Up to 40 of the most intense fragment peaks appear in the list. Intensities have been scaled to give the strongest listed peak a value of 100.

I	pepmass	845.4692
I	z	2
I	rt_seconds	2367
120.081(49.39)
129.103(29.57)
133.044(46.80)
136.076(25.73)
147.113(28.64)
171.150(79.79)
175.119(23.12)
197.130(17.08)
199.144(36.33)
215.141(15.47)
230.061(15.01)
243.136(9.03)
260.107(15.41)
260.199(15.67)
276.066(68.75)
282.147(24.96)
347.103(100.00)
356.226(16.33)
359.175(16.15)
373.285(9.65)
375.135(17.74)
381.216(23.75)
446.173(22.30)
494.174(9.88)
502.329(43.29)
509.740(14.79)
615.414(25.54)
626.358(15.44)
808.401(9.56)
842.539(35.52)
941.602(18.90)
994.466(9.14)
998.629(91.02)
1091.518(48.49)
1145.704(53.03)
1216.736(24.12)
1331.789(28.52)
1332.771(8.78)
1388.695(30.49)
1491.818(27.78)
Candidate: VVC[Carbamidomethyl]DAFGVNLIELLK - 99%
PTMs: carbamidomethylation on C3
Formula: C77H128N18O22S
Share of listed intensity explained: 76%
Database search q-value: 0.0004
Observed mass: 1688.924 Da
Order not fixed by the main ion series: N9-L10
Fragment ions: 147.113 (y1) | 260.199 (y2) | 373.285 (y3) | 502.329 (y4) | 615.414 (y5) | 842.539 (y7) | 941.602 (y8) | 998.629 (y9) | 1145.704 (y10) | 1216.736 (y11) | 1331.789 (y12) | 1491.818 (y13) | 199.144 (b2) | 359.175 (b3) | 129.103 (y1-H2O) | 171.150 (a2) | 215.141 (int. IE-CO) | 243.136 (int. IE) | 260.107 (int. VC[Carbamidomethyl]) | 276.066 (int. C[Carbamidomethyl]D) | 347.103 (int. C[Carbamidomethyl]DA) | 375.135 (int. VC[Carbamidomethyl]D) | 446.173 (int. VC[Carbamidomethyl]DA) | 494.174 (int. C[Carbamidomethyl]DAF) | 120.081 (immonium F) | 133.044 (immonium C(cam))

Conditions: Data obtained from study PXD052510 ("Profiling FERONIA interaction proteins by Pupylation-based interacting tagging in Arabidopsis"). The sample analysed here came from Arabidopsis thaliana. Digestion of the proteins employed trypsin. Mass spectrometer: Orbitrap Fusion Lumos. Fragmentation method: HCD.